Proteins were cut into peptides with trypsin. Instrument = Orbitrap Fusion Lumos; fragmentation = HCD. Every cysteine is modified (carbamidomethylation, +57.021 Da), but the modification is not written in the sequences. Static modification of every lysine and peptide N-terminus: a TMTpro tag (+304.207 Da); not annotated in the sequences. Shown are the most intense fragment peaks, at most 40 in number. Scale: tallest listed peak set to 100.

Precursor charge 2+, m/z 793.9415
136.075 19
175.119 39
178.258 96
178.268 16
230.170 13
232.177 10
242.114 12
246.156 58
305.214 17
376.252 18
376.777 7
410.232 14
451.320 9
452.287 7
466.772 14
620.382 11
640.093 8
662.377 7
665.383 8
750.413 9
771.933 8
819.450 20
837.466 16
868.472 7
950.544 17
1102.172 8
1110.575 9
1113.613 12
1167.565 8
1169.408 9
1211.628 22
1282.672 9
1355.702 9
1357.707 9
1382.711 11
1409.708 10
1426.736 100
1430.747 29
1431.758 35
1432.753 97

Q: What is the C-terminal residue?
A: That is arginine (R).

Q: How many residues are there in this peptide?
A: Residue count: 12.

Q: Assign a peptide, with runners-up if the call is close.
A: {"ATSTATLYVEAR": "99%"}

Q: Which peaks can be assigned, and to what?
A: 175.119 [y1], 246.156 [y2], 750.413 [y6], 1110.575 [y10], 1211.628 [y11], 376.252 [b1], 665.383 [b4], 837.466 [b6], 950.544 [b7], 1113.613 [b8], 819.450 [b6-H2O], 136.075 [Imm-Y], 305.214 [tag ion]

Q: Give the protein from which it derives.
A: Titin (Ttn, A2ASS6), residues 3051 to 3062.

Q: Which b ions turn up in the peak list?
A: b1, b4, b6, b7 and b8.

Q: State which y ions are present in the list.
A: y1, y2, y6, y10 and y11.